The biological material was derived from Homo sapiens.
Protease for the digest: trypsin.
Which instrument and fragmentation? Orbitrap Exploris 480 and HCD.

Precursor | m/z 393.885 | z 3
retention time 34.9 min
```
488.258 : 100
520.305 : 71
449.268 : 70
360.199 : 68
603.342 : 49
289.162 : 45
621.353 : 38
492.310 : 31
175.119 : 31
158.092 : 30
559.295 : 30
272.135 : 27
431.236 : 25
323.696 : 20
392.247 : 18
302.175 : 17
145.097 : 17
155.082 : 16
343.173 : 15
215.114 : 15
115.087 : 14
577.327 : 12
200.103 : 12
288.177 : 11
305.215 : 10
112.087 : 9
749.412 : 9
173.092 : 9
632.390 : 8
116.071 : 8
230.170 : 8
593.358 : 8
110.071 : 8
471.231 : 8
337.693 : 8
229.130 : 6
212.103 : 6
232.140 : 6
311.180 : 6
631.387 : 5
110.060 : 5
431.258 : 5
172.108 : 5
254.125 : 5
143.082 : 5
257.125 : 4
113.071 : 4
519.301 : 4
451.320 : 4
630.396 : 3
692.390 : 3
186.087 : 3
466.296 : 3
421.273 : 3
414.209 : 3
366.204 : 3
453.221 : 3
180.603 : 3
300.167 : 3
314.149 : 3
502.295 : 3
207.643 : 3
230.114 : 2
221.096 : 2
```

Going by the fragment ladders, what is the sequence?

Precursor m/z = 393.885, charge = 3+, neutral mass = 1178.633 Da.

y fragments, read from the C-terminus, starting with one water and one proton (19.018):
y1 175.119: +156.101 = R
y2 232.140: +57.021 = G
y3 289.162: +57.022 = G
y4 360.199: +71.037 = A
y5 431.236: +71.037 = A
y6 488.258: +57.022 = G
y7 559.295: +71.037 = A
Whole peptide (MH+) minus the last y ion: 620.35 = a gap that may be C(+57.02) + R, after taking off the terminal +304.21 (this step gives no order)

We read the b series from the N-terminus, starting from a proton (1.007):
b1 392.247: +391.240 = S with the terminal +304.21
b2 449.268: +57.021 = G
b3 520.305: +71.037 = A
b4 621.353: +101.048 = T
b5 692.390: +71.037 = A
b6 749.412: +57.022 = G

The peptide in the match is (tmtpro)-SGATAGAAGGR, at 1178.633 Da by calculation.

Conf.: confident
Matched peaks: [(112.087, "imm. R-NH3"), (115.087, "internal-AA-CO"), (143.082, "internal-AA"), (145.097, "internal-AT-CO"), (155.082, "internal-AT-H2O"), (158.092, "y1-NH3"), (173.092, "internal-AT"), (175.119, "y1"), (180.603, "y4^2"), (186.087, "internal-AGG"), (200.103, "internal-AGA"), (212.103, "internal-GAT-H2O"), (215.114, "y2-NH3"), (230.114, "internal-GAT"), (232.140, "y2"), (257.125, "internal-GAAG"), (272.135, "y3-NH3"), (289.162, "y3"), (305.215, "tag ion"), (343.173, "y4-NH3"), (360.199, "y4"), (392.247, "b1"), (414.209, "y5-NH3"), (421.273, "a2"), (431.236, "y5"), (431.258, "b2-H2O"), (449.268, "b2"), (471.231, "y6-NH3"), (488.258, "y6"), (492.310, "a3"), (502.295, "b3-H2O"), (520.305, "b3"), (559.295, "y7"), (593.358, "a4"), (603.342, "b4-H2O"), (621.353, "b4"), (692.390, "b5"), (749.412, "b6")]